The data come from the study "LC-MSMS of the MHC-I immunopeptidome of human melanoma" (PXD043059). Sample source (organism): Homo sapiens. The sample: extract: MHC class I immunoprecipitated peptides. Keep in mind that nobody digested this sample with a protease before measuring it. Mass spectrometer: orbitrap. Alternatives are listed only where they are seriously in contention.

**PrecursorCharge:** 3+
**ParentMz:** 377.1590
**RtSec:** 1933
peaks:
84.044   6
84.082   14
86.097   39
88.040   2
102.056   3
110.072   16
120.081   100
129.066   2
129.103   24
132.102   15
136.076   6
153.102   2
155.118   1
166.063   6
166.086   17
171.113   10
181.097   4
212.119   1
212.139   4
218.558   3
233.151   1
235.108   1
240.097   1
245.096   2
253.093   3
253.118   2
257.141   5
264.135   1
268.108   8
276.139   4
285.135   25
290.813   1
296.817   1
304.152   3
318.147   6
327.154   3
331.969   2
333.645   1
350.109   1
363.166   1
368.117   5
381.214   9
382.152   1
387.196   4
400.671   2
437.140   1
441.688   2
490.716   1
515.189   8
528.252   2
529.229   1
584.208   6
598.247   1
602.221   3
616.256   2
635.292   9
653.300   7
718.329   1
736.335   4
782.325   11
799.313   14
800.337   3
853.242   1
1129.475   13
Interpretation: FHDDSM[+15.9949]KSF, probability 0.99
Modified residues: oxidation on M6
Calculated monoisotopic mass: 1128.4546 Da
Matched intensity: 47%
From protein: Chromatin assembly factor 1 subunit B (CHAF1B, Q13112)
Taxon: Homo sapiens
Order not shown by the fragments: F1-H2
Explained peaks:
  84.082 Imm-K-NH3
  88.040 Imm-D
  110.072 Imm-H
  120.081 Imm-F
  166.086 y(1)
  235.108 y(2)-H2O
  253.093 int. HD
  253.118 y(2)
  257.141 a(2)
  276.139 int. M[+15.9949]K
  285.135 b(2)
  381.214 y(3)
  382.152 b(3)-H2O
  515.189 b(4)
  528.252 y(4)
  584.208 b(5)-H2O
  602.221 b(5)